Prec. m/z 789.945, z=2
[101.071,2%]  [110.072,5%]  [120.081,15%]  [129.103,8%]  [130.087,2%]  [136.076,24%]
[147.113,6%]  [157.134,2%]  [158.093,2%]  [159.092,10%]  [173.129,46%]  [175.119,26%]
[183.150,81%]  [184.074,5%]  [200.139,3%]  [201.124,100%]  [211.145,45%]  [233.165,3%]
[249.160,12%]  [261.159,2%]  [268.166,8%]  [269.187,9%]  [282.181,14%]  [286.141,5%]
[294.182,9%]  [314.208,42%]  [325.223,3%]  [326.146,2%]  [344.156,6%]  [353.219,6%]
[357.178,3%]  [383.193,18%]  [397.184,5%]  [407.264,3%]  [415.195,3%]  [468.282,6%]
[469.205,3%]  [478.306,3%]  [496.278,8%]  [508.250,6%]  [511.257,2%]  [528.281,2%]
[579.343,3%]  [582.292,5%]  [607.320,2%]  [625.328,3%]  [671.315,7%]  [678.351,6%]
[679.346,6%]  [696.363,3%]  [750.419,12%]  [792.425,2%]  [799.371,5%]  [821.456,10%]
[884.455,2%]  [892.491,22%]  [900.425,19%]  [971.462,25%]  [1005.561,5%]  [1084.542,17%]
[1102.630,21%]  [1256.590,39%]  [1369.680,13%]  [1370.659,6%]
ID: SILYPIAAGNTAIFK [99%]
Calculated monoisotopic mass: 1577.8817 Da
Explained intensity: 60%
Bonds covered: 11 of 14
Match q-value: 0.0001
Taxon: Neurospora crassa
Stretches of unproven order: S1-I2, P5-I6, G9-N10
Explained peaks:
[101.071,2%][none]  [110.072,5%][none]  [120.081,15%][immonium F]  [129.103,8%][y1-H2O]  [130.087,2%][y1-NH3]  [136.076,24%][immonium Y]
[147.113,6%][y1]  [157.134,2%][none]  [158.093,2%][none]  [159.092,10%][none]  [173.129,46%][a2]  [175.119,26%][none]
[183.150,81%][int PI-CO]  [184.074,5%][none]  [200.139,3%][none]  [201.124,100%][b2]  [211.145,45%][int PI]  [233.165,3%][int IF-CO]
[249.160,12%][none]  [261.159,2%][int IF]  [268.166,8%][none]  [269.187,9%][none]  [282.181,14%][int PIA]  [286.141,5%][none]
[294.182,9%][y2]  [314.208,42%][b3]  [325.223,3%][none]  [326.146,2%][none]  [344.156,6%][int AGNT]  [353.219,6%][int PIAA]
[357.178,3%][none]  [383.193,18%][none]  [397.184,5%][none]  [407.264,3%][y3]  [415.195,3%][none]  [468.282,6%][none]
[469.205,3%][none]  [478.306,3%][y4]  [496.278,8%][none]  [508.250,6%][none]  [511.257,2%][none]  [528.281,2%][none]
[579.343,3%][y5]  [582.292,5%][none]  [607.320,2%][none]  [625.328,3%][none]  [671.315,7%][none]  [678.351,6%][none]
[679.346,6%][none]  [696.363,3%][none]  [750.419,12%][y7]  [792.425,2%][none]  [799.371,5%][none]  [821.456,10%][y8]
[884.455,2%][none]  [892.491,22%][y9]  [900.425,19%][none]  [971.462,25%][none]  [1005.561,5%][none]  [1084.542,17%][none]
[1102.630,21%][y11]  [1256.590,39%][none]  [1369.680,13%][none]  [1370.659,6%][none]

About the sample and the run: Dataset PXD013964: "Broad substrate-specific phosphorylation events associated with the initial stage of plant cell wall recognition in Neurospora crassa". The sample originates from Neurospora crassa. The sample: strain: FGSC 2489; genotype: wild type; medium: Vogel's salts, pre-grown on 2% sucrose; treatment: cellobiose; dose: 0.5%; time: 2 minute. Peptides were produced with trypsin as the protease. Source instrument: Q Exactive.